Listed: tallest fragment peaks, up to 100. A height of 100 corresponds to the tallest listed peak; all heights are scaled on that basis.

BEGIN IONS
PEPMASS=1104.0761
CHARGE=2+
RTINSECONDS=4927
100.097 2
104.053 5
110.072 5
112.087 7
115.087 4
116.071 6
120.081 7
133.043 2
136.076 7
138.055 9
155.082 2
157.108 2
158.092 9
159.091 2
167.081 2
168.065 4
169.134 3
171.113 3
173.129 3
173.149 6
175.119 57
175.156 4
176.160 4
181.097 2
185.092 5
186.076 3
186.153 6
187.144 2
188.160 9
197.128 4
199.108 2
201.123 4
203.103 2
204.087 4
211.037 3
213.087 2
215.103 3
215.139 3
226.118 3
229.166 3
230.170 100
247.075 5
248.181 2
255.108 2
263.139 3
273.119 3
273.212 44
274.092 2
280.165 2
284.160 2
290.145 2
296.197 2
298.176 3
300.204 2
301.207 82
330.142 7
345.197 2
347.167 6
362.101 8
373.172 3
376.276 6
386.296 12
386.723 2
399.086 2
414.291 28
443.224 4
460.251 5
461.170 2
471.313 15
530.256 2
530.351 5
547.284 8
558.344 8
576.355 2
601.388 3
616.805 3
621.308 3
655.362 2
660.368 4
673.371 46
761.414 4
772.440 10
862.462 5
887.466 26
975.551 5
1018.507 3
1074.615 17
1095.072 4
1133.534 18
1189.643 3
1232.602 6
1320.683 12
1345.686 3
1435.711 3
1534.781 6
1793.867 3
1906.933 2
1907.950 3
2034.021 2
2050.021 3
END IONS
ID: [TMT6plex]-ALGSDVDMDVLTTLSLGDR (0.99)
Modifications: a TMT 6/10/11-plex tag on the N-terminus
Formula: C90[13C]4H160N23[15N]O34S
Error: +1.0 ppm
Explained intensity: 81%
Cleavages seen: 18 of 18
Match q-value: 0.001
Protein: Collagen alpha-2(VI) chain (COL6A2, P12110)
Taxon: Homo sapiens
Peptide ends: one end was not made by the enzyme
Labelled peaks: 104.05 M immonium; 112.09 R-NH3 immonium; 157.11 y1-H2O; 158.09 y1-NH3; 171.11 int. LG; 173.13 int. LS-CO; 175.12 y1; 185.09 int. TT-H2O; 187.14 int. LT-CO; 197.13 int. LT-H2O; 201.12 int. LS; 203.10 int. TT; 215.10 int. DV; 215.14 int. LT; 230.17 whole tag; 247.08 int. DM; 273.12 y2-NH3; 273.21 a1; 290.15 y2; 301.21 b1; 330.14 y3-NH3; 347.17 y3; 362.10 int. DMD; 373.17 int. LGSD; 386.30 a2; 414.29 b2; 443.22 y4-NH3; 460.25 y4; 461.17 int. DVDM; 471.31 b3; 530.26 y5-NH3; 530.35 a4; 547.28 y5; 558.34 b4; 655.36 b5-H2O; 660.37 y6; 673.37 b5; 761.41 y7; 772.44 b6; 862.46 y8; 887.47 b7; 975.55 y9; 1018.51 b8; 1074.62 y10; 1095.07 precursor-H2O 2+; 1133.53 b9; 1189.64 y11; 1232.60 b10; 1320.68 y12; 1345.69 b11; 1435.71 y13; 1534.78 y14; 1793.87 y17; 1906.93 y18; 1907.95 y18 iso1

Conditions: organism=Homo sapiens. Conditions of this sample: run type: fraction series; material: corneal stroma tissue (surgical lenticule); clinical group: myopia; tmt channels: low myopia (3 pools) and high myopia (3 pools); fraction: fraction 5. Protease: trypsin. The spectra come from Q Exactive, and fragmentation was by HCD.